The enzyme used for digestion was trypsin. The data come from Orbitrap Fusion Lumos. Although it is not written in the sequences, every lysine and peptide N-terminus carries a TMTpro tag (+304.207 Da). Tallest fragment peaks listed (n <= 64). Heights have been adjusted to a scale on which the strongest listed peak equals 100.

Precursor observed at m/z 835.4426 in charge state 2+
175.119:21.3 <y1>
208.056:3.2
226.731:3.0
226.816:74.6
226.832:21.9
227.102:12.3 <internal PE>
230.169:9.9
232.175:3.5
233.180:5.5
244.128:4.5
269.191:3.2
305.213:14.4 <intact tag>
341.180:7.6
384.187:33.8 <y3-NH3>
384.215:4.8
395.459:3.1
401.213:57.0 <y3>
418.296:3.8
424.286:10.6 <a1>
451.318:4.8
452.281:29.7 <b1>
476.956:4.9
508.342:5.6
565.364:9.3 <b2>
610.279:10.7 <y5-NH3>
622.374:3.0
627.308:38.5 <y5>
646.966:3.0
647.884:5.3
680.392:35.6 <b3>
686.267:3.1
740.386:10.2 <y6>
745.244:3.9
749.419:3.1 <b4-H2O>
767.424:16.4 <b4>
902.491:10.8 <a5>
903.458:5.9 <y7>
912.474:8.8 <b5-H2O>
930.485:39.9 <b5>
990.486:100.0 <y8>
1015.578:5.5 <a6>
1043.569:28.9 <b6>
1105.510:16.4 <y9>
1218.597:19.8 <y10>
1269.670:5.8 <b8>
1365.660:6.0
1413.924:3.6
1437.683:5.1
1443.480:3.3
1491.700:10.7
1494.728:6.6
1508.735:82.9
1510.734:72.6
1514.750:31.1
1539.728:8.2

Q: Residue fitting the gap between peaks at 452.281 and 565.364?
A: Gap of 113.083 observed, consistent with residue mass 113.084 for leucine or isoleucine (L/I).

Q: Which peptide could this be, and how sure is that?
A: FLDSYIPEPER
Posterior probability: 99%

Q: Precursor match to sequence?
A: m/z (calc) = 835.4415; error = +1.4 ppm.

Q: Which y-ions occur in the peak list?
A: y1, y3, y5, y6, y7, y8, y9 and y10.